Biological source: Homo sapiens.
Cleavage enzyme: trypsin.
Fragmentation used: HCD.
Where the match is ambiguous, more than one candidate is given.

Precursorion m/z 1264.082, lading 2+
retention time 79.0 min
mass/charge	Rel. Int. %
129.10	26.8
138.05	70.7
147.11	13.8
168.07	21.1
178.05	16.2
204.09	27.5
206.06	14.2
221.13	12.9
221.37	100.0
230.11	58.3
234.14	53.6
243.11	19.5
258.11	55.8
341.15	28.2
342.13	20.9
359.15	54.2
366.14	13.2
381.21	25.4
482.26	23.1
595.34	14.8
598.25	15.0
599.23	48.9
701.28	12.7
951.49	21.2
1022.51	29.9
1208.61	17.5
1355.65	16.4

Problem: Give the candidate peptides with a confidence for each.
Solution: QETQEWNQQFWANQNLTFSK
Estimated confidence: 0.99

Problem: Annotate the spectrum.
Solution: 147.11 y1, 234.14 y2, 381.21 y3, 482.26 y4, 595.34 y5, 951.49 y8, 1022.51 y9, 1208.61 y10, 1355.65 y11, 258.11 b2, 359.15 b3, 129.10 y1-H2O, 341.15 b3-H2O, 342.13 b3-NH3, 598.25 b5-H2O, 599.23 b5-NH3, 230.11 a2, 243.11 internal NQ

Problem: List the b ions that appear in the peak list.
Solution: b2 and b3.

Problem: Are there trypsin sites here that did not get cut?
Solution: No.

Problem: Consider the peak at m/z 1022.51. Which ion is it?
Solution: At m/z 1022.51 the ion is y9, which denotes the last 9 residues (ANQNLTFSK), charge 1+.

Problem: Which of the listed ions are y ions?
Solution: y1, y2, y3, y4, y5, y8, y9, y10 and y11.